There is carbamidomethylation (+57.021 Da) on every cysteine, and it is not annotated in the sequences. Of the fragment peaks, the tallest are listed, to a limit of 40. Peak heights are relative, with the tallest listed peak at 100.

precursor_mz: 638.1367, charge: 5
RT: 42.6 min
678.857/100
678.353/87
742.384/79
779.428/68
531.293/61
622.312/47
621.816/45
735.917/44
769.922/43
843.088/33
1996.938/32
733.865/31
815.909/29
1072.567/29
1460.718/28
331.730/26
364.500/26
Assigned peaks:
- 621.816: y10++
- 678.353: y11++
- 742.384: y12++
- 815.909: y13++
- 531.293: b5+
- 678.857: b14++
- 733.865: y12-NH3++
- 769.922: b16-H2O++
- 622.312: y10++ 13C
Candidates:
  KMSALLGNTKPGASLSFQLYQDVKDAFTR - 0.60

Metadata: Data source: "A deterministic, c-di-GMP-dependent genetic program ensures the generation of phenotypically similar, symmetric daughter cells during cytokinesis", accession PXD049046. The sample under study is from Myxococcus xanthus. Cells with biotin 100 µM and cephalexin 35 µg/ml for 4 h; RIPA lysis, streptavidin bead enrichment, on-bead trypsin digest, C18 desalting; nanoLC C18 40 min gradient, Orbitrap Exploris 480, data-dependent acquisition. The sample: material: cells; treatment: biotin 100 µM and cephalexin 35 µg/ml; time: 4 h; medium: 1% CTT liquid medium; extract: streptavidin enrichment of biotinylated proteins, on-bead tryptic digest. Digestion of the proteins employed trypsin. Instrument and fragmentation method: Orbitrap Exploris 480, HCD.